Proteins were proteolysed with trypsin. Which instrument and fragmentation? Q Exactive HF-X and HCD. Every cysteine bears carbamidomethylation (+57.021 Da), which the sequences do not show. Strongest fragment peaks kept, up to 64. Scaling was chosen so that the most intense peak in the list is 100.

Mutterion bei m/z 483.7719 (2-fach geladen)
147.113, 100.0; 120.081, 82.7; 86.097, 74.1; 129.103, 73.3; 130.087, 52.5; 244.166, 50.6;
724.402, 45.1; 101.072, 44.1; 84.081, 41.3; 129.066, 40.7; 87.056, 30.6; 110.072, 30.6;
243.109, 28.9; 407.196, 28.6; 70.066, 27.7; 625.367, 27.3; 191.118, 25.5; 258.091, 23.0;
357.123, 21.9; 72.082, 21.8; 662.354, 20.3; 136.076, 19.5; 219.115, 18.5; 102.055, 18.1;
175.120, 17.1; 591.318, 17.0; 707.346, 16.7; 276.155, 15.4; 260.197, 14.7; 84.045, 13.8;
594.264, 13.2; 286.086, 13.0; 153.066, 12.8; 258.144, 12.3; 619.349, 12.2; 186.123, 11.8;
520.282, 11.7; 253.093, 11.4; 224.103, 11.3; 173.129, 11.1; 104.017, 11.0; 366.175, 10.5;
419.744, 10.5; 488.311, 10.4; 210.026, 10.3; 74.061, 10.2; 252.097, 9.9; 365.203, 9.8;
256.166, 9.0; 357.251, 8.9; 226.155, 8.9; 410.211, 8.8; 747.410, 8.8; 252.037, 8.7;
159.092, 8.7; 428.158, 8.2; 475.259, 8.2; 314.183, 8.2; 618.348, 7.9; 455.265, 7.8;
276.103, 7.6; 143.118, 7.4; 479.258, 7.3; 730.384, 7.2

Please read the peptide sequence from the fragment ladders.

The precursor ion (m/z 483.7719, charge 2+) has a neutral mass of 965.529 Da.

Start at 19.018 (water plus a proton) and follow the y series from the C-terminus:
y1 147.113: +128.095 = K
y2 260.197: +113.084 = L/I
y4 488.311: +228.114 = a gap that may be D + L/I, or E + V (this step gives no order)
y5 625.367: +137.056 = H
MH+ minus the last y ion: 341.17 = a gap that this step does not resolve

Beginning at a proton (1.007), read the b ions from the N-terminus:
b ion 129.066: +128.059 = a gap that may be Q, or A + G (this step gives no order)
b ion 243.109: +114.043 = N
b ion 594.264: +351.155 = a gap that this step does not resolve
b ion 707.346: +113.082 = L/I
Difference between MH+ less water and the last b ion: 241.18 = a gap that may be K + L/I (this step gives no order)

From b 243.109, y 625.367 and the neutral mass: 99.07 = V
From b 594.264, y 488.311 and the neutral mass: 115.03 = D

Partial sequence: {128.059}NVHDLLK. Leu and Ile weigh the same, so both are written L.

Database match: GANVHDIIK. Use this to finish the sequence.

128.059 = GA (calculated 128.059)
Peptide mass: 965.529 Da (calculated).

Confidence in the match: 99%
Marked peaks:
| m/z | ion |
|---|---|
| 147.11 | y1 |
| 86.10 | imm. L/I |
| 129.10 | y1-H2O |
| 130.09 | y1-NH3 |
| 101.07 | a2 |
| 84.08 | imm. K-NH3 |
| 129.07 | b2 |
| 87.06 | imm. N |
| 110.07 | imm. H |
| 243.11 | b3 |
| 625.37 | y5 |
| 72.08 | imm. V |
| 707.35 | b7 |
| 260.20 | y2 |
| 594.26 | b6 |
| 366.18 | int(HDI) |
| 419.74 | y7++ |
| 488.31 | y4 |
| 475.26 | prec-NH3++ |
| 455.27 | y8++ |